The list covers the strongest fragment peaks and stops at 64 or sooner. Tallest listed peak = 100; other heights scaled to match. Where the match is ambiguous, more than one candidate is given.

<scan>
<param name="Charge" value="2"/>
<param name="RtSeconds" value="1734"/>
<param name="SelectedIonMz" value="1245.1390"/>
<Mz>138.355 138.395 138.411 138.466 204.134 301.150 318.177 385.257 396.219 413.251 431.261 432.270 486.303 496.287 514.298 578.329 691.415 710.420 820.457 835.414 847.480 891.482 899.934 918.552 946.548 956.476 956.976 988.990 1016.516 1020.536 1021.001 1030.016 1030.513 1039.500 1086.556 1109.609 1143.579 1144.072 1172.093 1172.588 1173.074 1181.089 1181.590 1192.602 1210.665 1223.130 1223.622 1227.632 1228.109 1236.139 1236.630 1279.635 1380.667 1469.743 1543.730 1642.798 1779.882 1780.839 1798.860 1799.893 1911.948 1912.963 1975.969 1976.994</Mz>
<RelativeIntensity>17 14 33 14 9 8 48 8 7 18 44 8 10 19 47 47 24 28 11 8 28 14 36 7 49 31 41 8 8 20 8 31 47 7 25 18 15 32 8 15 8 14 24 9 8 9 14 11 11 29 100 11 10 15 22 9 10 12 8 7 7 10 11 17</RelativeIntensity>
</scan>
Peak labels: 204.134 -> y2; 318.177 -> y3; 431.261 -> y4; 578.329 -> y5; 691.415 -> y6; 820.457 -> y7; 1020.536 -> y9; 1380.667 -> y13; 1543.730 -> y14; 1642.798 -> y15; 1975.969 -> y18; 1181.089 -> y22 2+; 413.251 -> b4; 514.298 -> b5; 710.420 -> b7; 847.480 -> b8; 946.548 -> b9; 1109.609 -> b10; 1210.665 -> b11; 1469.743 -> b14; 835.414 -> b16 2+; 1798.860 -> b17; 899.934 -> b17 2+; 1911.948 -> b18; 956.476 -> b18 2+; 1030.016 -> b19 2+; 1086.556 -> b20 2+; 1143.579 -> b21 2+; 1172.093 -> b22 2+; 301.150 -> y3-NH3; 1030.513 -> y19-NH3 2+; 1144.072 -> y21-NH3 2+; 1172.588 -> y22-NH3 2+; 396.219 -> b4-NH3; 496.287 -> b5-H2O; 1780.839 -> b17-H2O; 1021.001 -> b19-H2O 2+; 385.257 -> a4; 486.303 -> a5; 918.552 -> a9; 1236.139 -> prec-H2O 2+; 1236.630 -> prec-NH3 2+; 956.976 -> b18 2+ isotope; 1181.590 -> y22 2+ isotope; 1912.963 -> b18 isotope
Hits:
* KGQVTPVHVYTSGDEAELFLNGK (prob. 99%)
Modifications: none; Precursor error: +1.5 ppm; Share of listed intensity explained: 82%; Cleavages seen: 16 of 22; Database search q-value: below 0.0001; Protein: Glycoside hydrolase family 2 sugar binding (Amuc_0290, B2UMS6); Location: 797-819; Taxon: Akkermansia muciniphila; Measured neutral mass: 2488.263 Da; Order not fixed by the main ion series: G2-V4, P6-V7, S12-D14, E15-A16

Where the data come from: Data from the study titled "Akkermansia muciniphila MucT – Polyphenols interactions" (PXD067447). This sample is of Akkermansia muciniphila ATCC BAA-835 origin. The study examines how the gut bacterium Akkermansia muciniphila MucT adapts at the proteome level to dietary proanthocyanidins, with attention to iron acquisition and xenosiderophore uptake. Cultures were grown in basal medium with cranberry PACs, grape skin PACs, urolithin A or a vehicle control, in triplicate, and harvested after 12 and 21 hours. Sample details: strain: MucT (ATCC BAA-835); material: cells; medium: basal medium; treatment: vehicle control; time: 21 h. Protein digestion was performed with trypsin. Fragmentation by HCD; spectra measured on Orbitrap Exploris 480.